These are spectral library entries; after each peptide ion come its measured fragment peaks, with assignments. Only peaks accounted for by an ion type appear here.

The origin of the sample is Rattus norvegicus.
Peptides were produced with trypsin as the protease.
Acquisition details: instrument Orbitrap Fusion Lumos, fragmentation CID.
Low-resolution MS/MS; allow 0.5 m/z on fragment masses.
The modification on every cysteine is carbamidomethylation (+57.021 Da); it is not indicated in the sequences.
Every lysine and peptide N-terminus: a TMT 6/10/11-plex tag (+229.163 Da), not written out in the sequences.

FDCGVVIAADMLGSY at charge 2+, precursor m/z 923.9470
(914.95 : 100) [precursor-H2O^2]
(1020.54 : 86) [b7]
(1162.66 : 61) [b9]
(827.37 : 56) [y8]
(907.44 : 52) [b6]
(808.57 : 41) [b5]
(1091.55 : 37) [b8]
(1277.64 : 22) [b10]
(756.40 : 21) [y7]
(685.33 : 20) [y6]
(1039.57 : 19) [y10]
(940.48 : 19) [y9]
(1408.76 : 14) [b11]
(828.35 : 11) [y8+i]
(634.34 : 9) [b3-H2O]
(1521.83 : 8) [b12]
Probability correct: 99%